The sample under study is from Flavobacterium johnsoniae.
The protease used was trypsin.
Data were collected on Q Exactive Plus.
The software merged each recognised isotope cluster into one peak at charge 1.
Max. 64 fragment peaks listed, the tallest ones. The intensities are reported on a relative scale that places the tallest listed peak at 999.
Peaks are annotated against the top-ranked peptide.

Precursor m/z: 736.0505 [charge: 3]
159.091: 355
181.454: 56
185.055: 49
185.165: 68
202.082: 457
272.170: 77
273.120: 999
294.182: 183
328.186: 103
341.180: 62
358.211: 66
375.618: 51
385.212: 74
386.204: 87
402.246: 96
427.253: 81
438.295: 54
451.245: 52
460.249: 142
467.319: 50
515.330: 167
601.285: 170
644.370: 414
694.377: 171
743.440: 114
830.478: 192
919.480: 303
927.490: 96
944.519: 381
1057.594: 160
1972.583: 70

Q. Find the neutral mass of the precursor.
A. Taking the proton mass 1.00728 off the m/z and then multiplying by 3 gives 2205.130 Da.

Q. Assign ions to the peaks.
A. 402.246 y3 +LNR | 515.330 y4 +I | 644.370 y5 +E | 743.440 y6 +V | 830.478 y7 +S | 944.519 y8 +N | 1057.594 y9 +L | 202.082 b2 +SN | 273.120 b3 +A | 386.204 b4 +L | 927.490 y8-NH3 | 185.055 b2-NH3 | 358.211 a4 | 601.285 internal PSSLTD

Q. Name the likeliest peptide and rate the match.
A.
- SNALPSSLTDYLNSVEILNR, 0.99

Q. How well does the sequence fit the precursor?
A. theoretical_mz=736.0499; error=+0.9 ppm.

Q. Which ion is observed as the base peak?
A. m/z 273.120 is identified as b3, representing the first 3 residues (SNA), charge 1+.

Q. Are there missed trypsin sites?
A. Missed cleavages: none.